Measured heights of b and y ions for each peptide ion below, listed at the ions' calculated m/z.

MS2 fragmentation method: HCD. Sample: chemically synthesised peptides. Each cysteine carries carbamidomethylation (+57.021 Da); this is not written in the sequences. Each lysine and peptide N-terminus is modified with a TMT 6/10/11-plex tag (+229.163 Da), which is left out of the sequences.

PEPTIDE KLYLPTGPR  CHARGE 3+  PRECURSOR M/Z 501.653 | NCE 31
432.2914 (100) b3^2
640.3777 (89) y6
537.3598 (61) b5^2
350.7597 (36) b2^2
430.2408 (26) y4
175.1190 (25) y1
803.4410 (19) y7
294.2177 (17) b1^2
916.5251 (15) y8
664.9208 (12) b8^2
863.5755 (9) b3
700.5121 (6) b2
587.4281 (5) b1
1073.7123 (4) b5
320.6925 (2) y6^2

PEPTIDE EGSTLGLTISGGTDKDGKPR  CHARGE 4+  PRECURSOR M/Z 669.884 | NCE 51
604.3140 (100) b4
774.4195 (92) b6
503.2663 (50) b3
686.4510 (47) y4
717.3980 (37) b5
359.2128 (27) b1
416.2343 (19) b2
272.1717 (17) y2
175.1190 (14) y1
343.7292 (12) y4^2
579.8716 (9) y6^2
887.5035 (9) b7
788.4464 (6) y11^2
716.4196 (4) y9^2
801.4780 (3) y5
988.5513 (3) b8
744.9304 (2) y10^2
1403.7579 (2) b13
386.9168 (1) y6^3
629.4296 (1) y3
802.4545 (1) b18^3

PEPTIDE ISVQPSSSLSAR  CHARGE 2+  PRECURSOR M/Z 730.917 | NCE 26
1118.5801 (100) y11
657.4133 (95) b4
804.4210 (90) y8
343.2543 (79) b1
932.4796 (48) y9
529.3547 (41) b3
175.1190 (32) y1
430.2863 (28) b2
1286.7153 (22) b11
1031.5480 (21) y10
1128.6462 (19) b9
707.3682 (10) y7
1215.6782 (8) b10
333.1881 (6) y3

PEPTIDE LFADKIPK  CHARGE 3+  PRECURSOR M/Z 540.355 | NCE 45
473.3285 (100) y2
676.3867 (44) b4
343.2543 (36) b1
376.2757 (25) y1
472.3389 (20) y4^2
490.3227 (18) b2
517.3259 (15) b5^2
561.3598 (9) b3
586.4125 (9) y3
638.9051 (6) y7^2
565.3709 (4) y6^2
573.8680 (4) b6^2
529.8524 (2) y5^2
1033.6447 (2) b5

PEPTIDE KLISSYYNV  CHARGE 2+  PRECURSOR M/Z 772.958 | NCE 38
494.3338 (100) b5^2
575.8654 (77) b6^2
450.8178 (47) b4^2
657.3971 (33) b7^2
714.4186 (25) b8^2
587.4281 (23) b1
987.6603 (21) b5
232.1292 (17) y2
700.5121 (15) b2
813.5963 (14) b3
1150.7236 (14) b6
900.6282 (13) b4
1313.7870 (4) b7
118.0863 (2) y1
395.1925 (2) y3

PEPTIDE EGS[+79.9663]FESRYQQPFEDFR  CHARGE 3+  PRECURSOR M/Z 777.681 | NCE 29
322.1874 (100) y2
736.8495 (20) y11^2
1005.4276 (20) b14^2
175.1190 (7) y1
874.9050 (7) y13^2
810.3781 (5) y6
859.3436 (4) b5
947.9141 (4) b13^2
359.2128 (3) b1
437.2143 (3) y3
938.4366 (3) y7
551.7420 (2) b7^2
697.3030 (2) b9^2
405.6927 (1) y6^2
801.3708 (1) y12^2
1229.5586 (1) y9

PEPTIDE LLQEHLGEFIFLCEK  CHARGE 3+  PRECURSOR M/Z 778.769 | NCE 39
425.7528 (100) b5^2
713.4395 (93) b4
575.3269 (71) b8^2
665.3490 (50) y3
510.8056 (37) b7^2
925.5015 (36) y5
584.3969 (33) b3
778.4330 (33) y4
376.2757 (30) y1
850.4984 (25) b5
648.8611 (23) b9^2
482.2949 (22) b6^2
505.3183 (20) y2
456.3383 (18) b2
343.2543 (14) b1
1038.5856 (9) y6
1149.6465 (5) b8
1185.6539 (5) y7
1371.7180 (5) y9
963.5825 (4) b6
705.4031 (3) b10^2
333.1781 (2) y3^2
1020.6039 (2) b7
1296.7150 (2) b9
1314.6965 (2) y8
778.9374 (1) b11^2
1484.8020 (1) y10

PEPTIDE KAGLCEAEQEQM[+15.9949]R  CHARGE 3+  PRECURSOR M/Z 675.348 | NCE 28
659.3655 (100) b8^2
559.3256 (89) b6^2
594.8442 (65) b7^2
414.7890 (55) b4^2
787.9161 (55) b10^2
494.8043 (36) b5^2
723.3948 (36) b9^2
450.2129 (35) y3
707.3141 (31) y5
175.1190 (27) y1
358.2470 (21) b3^2
851.9454 (20) b11^2
907.3938 (18) y7
329.7362 (16) b2^2
294.2177 (15) b1^2
579.2555 (11) y4
836.3567 (11) y6
925.4631 (10) b12^2
1196.4670 (8) y9
598.7372 (7) y9^2
1036.4364 (7) y8
322.1544 (5) y2
587.4281 (4) b1
354.1607 (3) y5^2
828.5707 (3) b4

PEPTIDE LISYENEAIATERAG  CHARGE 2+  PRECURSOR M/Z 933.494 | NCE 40
343.2543 (100) b1
456.3383 (38) b2
303.1775 (30) y3
543.3704 (30) b3
835.4763 (26) b5
788.4261 (23) y8
949.5192 (19) b6
1149.5989 (17) b8
1078.5618 (16) b7
706.4337 (15) b4
1410.6495 (14) y13
1031.5116 (13) y10
604.3049 (12) y6
1523.7336 (10) y14
432.2201 (8) y4
533.2678 (6) y5
1160.5542 (6) y11
1323.6176 (6) y12
917.4687 (5) y9
147.0764 (2) y2
1262.6830 (2) b9
1333.7201 (1) b10

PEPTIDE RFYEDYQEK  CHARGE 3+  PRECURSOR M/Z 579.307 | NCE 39
470.7399 (100) b5^2
505.3183 (29) y2
376.2757 (26) y1
796.4402 (19) y4
633.3769 (15) y3
413.2265 (12) b4^2
940.4726 (11) b5
552.2716 (6) b6^2
193.6393 (5) b1^2
602.2902 (5) y7^2
680.8222 (4) b8^2
386.2713 (3) b1
911.4672 (3) y5
267.1735 (2) b2^2
348.7052 (2) b3^2
825.4457 (2) b4
1103.5359 (2) b6
696.4031 (1) b3
1203.5731 (1) y7

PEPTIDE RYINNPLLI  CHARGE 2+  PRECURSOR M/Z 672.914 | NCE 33
550.8243 (100) b7^2
494.2823 (59) b6^2
607.3664 (55) b8^2
445.7559 (25) b5^2
890.5046 (11) b5
245.1860 (7) y2
1100.6414 (7) b7
455.3228 (3) y4
388.7345 (2) b4^2
776.4617 (2) b4
386.2713 (1) b1
662.4187 (1) b3
1213.7255 (1) b8

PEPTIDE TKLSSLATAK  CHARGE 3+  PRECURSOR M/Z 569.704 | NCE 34
580.3762 (100) b7^2
544.8576 (92) b6^2
488.3156 (77) b5^2
548.3605 (73) y3
619.3976 (58) y4
376.2757 (48) y1
447.3128 (47) y2
444.7996 (42) b4^2
630.9000 (42) b8^2
401.2836 (28) b3^2
344.7415 (19) b2^2
666.4186 (16) b9^2
732.4817 (16) y5
819.5137 (16) y6
906.5458 (14) y7
688.9475 (11) y9^2
331.2179 (6) b1
1019.6298 (6) y8
1159.7451 (6) b7
975.6239 (5) b5
1088.7080 (3) b6